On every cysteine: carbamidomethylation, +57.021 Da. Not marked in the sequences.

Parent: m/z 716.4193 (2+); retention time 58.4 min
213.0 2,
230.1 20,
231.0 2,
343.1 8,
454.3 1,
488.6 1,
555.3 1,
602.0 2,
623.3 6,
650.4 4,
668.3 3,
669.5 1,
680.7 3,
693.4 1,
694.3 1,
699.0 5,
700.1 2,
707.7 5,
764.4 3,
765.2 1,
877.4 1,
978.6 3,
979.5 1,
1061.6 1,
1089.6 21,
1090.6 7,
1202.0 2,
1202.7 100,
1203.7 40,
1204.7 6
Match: LLAGVTIAHGGVIPN
P(correct): 0.50
Lower-ranked matches: LLAGVTIAHGGVLPN (0.50)
Neutral mass: 1430.824 Da
Explained peaks (best match):
- y2-17, 213.0
- y2, 230.1
- y3, 343.1
- b5, 454.3
- b13^2+, 602.0
- b7-18, 650.4
- b7, 668.3
- b7 isotope, 669.5
- y8, 764.4
- y8 isotope, 765.2
- y10, 978.6
- y10 isotope, 979.5
- b12, 1089.6
- b12 isotope, 1090.6
- b13, 1202.7
- b13 isotope, 1203.7

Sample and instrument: Digestion enzyme: trypsin. Precursors were fragmented using CID. Fragment tolerance: 0.5 m/z.